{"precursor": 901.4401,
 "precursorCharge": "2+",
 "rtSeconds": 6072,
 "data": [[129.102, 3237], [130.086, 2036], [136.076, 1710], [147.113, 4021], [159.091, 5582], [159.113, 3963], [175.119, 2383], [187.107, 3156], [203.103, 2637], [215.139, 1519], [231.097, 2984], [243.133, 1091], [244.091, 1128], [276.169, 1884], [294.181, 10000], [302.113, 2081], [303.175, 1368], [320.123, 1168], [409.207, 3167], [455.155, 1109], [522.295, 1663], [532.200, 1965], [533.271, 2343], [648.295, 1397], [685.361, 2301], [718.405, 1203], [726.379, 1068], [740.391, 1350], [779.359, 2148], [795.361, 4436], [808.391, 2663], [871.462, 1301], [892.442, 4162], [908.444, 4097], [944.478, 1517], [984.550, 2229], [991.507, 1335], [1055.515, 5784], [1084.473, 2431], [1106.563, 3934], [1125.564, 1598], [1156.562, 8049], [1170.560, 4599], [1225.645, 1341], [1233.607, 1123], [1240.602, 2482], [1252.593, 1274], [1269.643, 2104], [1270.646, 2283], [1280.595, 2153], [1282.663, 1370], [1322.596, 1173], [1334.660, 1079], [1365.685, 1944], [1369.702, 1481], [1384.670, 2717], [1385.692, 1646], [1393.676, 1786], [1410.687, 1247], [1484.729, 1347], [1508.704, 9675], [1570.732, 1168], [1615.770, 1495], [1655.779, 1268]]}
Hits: no reliable match

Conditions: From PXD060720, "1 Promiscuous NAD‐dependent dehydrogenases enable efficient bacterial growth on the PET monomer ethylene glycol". The origin of the sample is Paracoccus denitrificans SD1. Recorded for this sample: material: cells. Proteins were digested with trypsin. Measured on Orbitrap Exploris 480 (HCD).